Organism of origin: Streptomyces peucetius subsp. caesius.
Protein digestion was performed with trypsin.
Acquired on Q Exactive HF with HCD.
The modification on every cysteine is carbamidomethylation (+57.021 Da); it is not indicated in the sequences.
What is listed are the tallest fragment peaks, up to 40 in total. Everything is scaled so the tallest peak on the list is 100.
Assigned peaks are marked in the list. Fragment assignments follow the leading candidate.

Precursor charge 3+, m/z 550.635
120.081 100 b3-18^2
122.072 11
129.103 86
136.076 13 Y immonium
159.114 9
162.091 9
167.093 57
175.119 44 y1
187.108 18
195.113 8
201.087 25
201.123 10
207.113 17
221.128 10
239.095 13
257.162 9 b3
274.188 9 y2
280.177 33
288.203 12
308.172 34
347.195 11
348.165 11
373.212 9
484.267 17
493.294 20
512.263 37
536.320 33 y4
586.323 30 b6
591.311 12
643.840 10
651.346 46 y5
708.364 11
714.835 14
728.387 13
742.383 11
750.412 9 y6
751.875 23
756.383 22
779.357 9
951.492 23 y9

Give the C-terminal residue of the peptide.
Arginine, written R.

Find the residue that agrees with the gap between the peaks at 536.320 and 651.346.
The observed gap, 115.026, agrees with the residue mass of aspartate (D), 115.027.

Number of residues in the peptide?
16 residues long.

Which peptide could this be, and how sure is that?
1. GKATDLLGGSVDYVVR (confidence 0.99)

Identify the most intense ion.
m/z 120.081 is due to b3-18^2, that is, the first 3 residues (GKA), charge 2+ after loss of water.

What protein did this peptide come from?
Adenylosuccinate synthetase (purA, A0ABY6IC84), residues 17 to 32.

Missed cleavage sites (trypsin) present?
1, located after K2.